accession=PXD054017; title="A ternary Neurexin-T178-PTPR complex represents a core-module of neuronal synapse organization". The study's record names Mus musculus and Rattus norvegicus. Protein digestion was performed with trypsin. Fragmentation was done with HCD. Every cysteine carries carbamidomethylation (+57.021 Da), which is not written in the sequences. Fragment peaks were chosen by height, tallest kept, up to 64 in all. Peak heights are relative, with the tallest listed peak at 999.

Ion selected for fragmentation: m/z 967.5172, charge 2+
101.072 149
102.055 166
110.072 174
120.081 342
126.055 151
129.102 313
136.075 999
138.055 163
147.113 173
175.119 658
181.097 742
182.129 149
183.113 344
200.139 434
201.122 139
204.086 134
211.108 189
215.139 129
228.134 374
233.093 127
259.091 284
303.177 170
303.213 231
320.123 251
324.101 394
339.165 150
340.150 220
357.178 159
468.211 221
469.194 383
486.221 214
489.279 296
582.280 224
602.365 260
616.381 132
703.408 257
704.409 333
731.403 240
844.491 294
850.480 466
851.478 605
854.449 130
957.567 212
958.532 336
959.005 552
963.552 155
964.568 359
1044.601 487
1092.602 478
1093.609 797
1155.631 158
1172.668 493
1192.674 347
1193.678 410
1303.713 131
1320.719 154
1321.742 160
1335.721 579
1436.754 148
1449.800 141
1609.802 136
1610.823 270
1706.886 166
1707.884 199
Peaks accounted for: 175.119 y1 +R; 303.213 y2 +K; 489.279 y4 +GE; 602.365 y5 +L; 731.403 y6 +E; 844.491 y7 +L; 957.567 y8 +L; 1044.601 y9 +S; 1172.668 y10 +Q; 1335.721 y11 +Y; 1706.886 y14 +EEL; 228.134 b2 +QV; 357.178 b3 +E; 486.221 b4 +E; 1155.631 y10-NH3; 211.108 b2-NH3; 339.165 b3-H2O; 340.150 b3-NH3; 468.211 b4-H2O; 469.194 b4-NH3; 582.280 b5-NH3; 101.072 a1; 200.139 a2; 959.005 precursor-NH3^2; 183.113 SL-H2O internal; 201.122 SL internal; 259.091 EE internal; 102.055 Imm-E; 136.075 Imm-Y; 1707.884 y14 M+1
Possible identities:
1) QVEELYQSLLELGEKR - 99%
Theoretical neutral mass: 1933.0157 Da
Precursor error: +2.2 ppm
Share of listed intensity explained: 50%
Bond coverage: 13 of 15
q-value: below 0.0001
Precursor neutral mass: 1933.020 Da
Apparently also in the isolation window: YCSSDQVEIFSSLLQR (2+), giving 303.177 y2; 324.101 b2; 616.381 y5; 703.408 y6; 850.480 y7; 963.552 y8; 1092.602 y9